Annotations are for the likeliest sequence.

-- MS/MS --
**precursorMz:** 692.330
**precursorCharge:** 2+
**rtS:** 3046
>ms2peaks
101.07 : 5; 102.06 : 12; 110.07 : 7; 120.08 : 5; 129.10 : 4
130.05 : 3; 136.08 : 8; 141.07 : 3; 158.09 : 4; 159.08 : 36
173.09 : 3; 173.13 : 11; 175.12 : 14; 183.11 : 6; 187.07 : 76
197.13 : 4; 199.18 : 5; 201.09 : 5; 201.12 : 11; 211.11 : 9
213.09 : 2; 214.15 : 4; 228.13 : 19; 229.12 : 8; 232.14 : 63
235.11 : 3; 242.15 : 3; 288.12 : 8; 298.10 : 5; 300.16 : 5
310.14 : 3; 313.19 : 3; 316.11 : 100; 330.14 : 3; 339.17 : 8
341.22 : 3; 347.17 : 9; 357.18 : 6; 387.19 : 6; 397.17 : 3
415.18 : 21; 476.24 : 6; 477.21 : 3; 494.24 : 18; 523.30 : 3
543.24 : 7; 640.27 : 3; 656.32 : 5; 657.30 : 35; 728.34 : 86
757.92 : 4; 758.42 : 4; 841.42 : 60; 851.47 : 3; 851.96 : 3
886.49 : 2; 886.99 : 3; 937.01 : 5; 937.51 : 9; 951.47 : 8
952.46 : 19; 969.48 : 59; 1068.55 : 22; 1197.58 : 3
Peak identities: 175.12 y1 +R | 232.14 y2 +G | 347.17 y3 +D | 494.24 y4 +F | 657.30 y5 +Y | 728.34 y6 +A | 841.42 y7 +I | 969.48 y8 +Q | 1068.55 y9 +V | 1197.58 y10 +E | 187.07 b2 +DA | 316.11 b3 +E | 415.18 b4 +V | 543.24 b5 +Q | 656.32 b6 +I | 158.09 y1-17 | 330.14 y3-17 | 477.21 y4-17 | 640.27 y5-17 | 951.47 y8-18 | 952.46 y8-17 | 476.24 y8-18(2+) | 298.10 b3-18 | 397.17 b4-18 | 159.08 a2 | 288.12 a3 | 173.09 int(AE-28) | 201.09 int(AE) | 201.12 int(EV-28) | 211.11 int(EV-18) | 214.15 int(QI-28) | 228.13 int(VQ) | 229.12 int(EV) | 235.11 int(AY) | 242.15 int(QI) | 300.16 int(AEV) | 313.19 int(QIA) | 339.17 int(EVQ-18) | 341.22 int(VQI) | 357.18 int(EVQ) | 101.07 imm. Q | 102.06 imm. E | 120.08 imm. F | 136.08 imm. Y
Sequence: DAEVQIAYFDGR
Certainty: 99%
PTMs: none | Elemental formula: C61H90N16O21 | Intensity explained: 90% | Cleavages seen: 10 of 11 | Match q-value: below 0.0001 | Source protein: CHAD domain-containing protein (FRAAL0601, Q0RT28) | Position in protein: 307-318 | Taxon: Frankia alni | Neutral mass: 1382.645 Da

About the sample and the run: The sample was sourced from Frankia alni ACN14a. Recorded for this sample: strain: ACN14a. Cleavage enzyme: trypsin. Tandem mass spectra were obtained on Q Exactive.